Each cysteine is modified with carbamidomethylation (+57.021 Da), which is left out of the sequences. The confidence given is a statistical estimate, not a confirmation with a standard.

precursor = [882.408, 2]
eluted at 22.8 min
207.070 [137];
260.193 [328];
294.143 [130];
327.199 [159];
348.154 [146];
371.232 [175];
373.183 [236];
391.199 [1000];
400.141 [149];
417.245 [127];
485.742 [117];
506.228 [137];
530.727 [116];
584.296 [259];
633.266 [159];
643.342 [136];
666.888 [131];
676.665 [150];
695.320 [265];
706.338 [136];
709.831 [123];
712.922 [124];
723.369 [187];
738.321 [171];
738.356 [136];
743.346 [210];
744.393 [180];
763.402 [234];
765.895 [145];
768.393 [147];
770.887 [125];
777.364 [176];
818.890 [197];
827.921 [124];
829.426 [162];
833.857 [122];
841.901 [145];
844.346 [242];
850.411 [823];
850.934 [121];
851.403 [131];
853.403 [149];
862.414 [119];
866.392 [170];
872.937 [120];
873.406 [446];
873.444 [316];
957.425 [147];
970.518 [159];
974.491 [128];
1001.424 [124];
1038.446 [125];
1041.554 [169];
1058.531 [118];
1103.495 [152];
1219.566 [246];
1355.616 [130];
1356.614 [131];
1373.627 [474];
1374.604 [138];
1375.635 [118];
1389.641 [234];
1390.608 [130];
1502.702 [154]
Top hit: EAFEETHLTSLDPM(ox)K (near certain)
Theoretical neutral mass: 1762.8084 Da
Explained intensity: 33%
Backbone bonds with an ion: 7 of 14
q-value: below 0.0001
Protein match: Pyridoxine-5'-phosphate oxidase (Pnpo, Q91XF0)
Taxon: Mus musculus
Neutral mass: 1762.801 Da
What each peak is:
ion	m/z
y2	294.143
y3	391.199
y4	506.228
y6	706.338
b3	348.154
b7	844.346
b8	957.425
b12	1373.627
y3-CH4SO	327.199
b12-H2O	1355.616
prec-CH4SO^2	850.411
prec-H2O^2	873.406
b12-H2O 13C	1356.614

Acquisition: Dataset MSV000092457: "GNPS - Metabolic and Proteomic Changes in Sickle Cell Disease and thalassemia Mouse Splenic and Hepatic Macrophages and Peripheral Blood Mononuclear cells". In terms of species, the sample is from Mus musculus. The study asks how macrophage metabolism and proteome are reprogrammed in two mouse models of beta-globin disorders: Berkeley sickle cell mice (Berk-ss) and beta-thalassemia mice (Hbbth3/+). Both are compared with background C57BL6/J mice. Spleen macrophages, liver macrophages and peripheral blood mononuclear cells were profiled by metabolomics and proteomics. Conditions of this sample: material: spleen macrophages; health: beta-thalassemia; genotype: Hbbth3/+ (heterozygous beta1/beta2 globin deletion). The digestion used trypsin. The experiment used timsTOF Pro 2 as its mass spectrometer.